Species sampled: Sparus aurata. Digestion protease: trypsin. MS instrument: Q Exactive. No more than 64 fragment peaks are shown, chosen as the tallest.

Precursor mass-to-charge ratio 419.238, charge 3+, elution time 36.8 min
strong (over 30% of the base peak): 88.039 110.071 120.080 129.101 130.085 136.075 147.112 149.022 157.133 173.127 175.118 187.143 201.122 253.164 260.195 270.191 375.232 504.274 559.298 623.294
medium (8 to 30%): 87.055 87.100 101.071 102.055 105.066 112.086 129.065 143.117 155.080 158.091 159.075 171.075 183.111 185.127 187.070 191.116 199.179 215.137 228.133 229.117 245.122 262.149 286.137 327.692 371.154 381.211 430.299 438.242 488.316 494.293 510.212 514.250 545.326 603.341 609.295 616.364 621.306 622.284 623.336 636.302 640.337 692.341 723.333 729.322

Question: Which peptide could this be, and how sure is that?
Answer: LRPGTDADAVIK (confidence 99%)

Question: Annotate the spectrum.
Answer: 147.112 y1 +K | 260.195 y2 +I | 430.299 y4 +AV | 545.326 y5 +D | 616.364 y6 +A | 270.191 b2 +LR | 640.337 b6 | 129.101 y1-H2O | 130.085 y1-NH3 | 253.164 b2-NH3 | 175.118 b3-H2O 2+ | 286.137 int(DAV) | 371.154 int(PGTD) | 88.039 imm. D | 112.086 imm. R-NH3

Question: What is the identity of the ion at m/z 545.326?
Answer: The m/z 545.326 peak is y5, meaning the last 5 residues (DAVIK), charge 1+.